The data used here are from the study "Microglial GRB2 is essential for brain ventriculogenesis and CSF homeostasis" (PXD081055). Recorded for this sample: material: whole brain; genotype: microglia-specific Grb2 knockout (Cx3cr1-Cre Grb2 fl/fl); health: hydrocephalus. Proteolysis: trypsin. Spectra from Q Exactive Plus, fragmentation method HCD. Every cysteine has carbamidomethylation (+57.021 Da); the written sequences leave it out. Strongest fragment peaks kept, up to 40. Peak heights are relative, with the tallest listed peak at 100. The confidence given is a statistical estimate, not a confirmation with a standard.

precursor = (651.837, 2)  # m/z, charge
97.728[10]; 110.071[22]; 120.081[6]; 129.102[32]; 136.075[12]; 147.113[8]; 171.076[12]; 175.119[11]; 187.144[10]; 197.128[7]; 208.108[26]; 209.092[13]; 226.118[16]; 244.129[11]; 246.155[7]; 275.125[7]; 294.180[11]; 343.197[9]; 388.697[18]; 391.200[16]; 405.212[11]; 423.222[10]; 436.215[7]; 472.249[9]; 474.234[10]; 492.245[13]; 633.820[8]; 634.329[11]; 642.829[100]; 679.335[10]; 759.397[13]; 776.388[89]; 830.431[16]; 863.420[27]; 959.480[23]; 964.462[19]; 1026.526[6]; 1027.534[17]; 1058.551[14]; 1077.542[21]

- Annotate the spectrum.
  y1 = 175.12, y4 = 436.22, y7 = 679.34, y8 = 776.39, y8++ = 388.70, y9 = 863.42, y10 = 964.46, y11 = 1077.54, b2 = 226.12, b2-H2O = 208.11, b2-NH3 = 209.09, b4-NH3 = 423.22, precursor-H2O++ = 642.83, internal GSV = 244.13

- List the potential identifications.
  QPLTSPGSVSSSR (very strong, 99%)

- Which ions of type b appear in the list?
  b2.

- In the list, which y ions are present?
  y1, y4, y7, y8, y9, y10 and y11.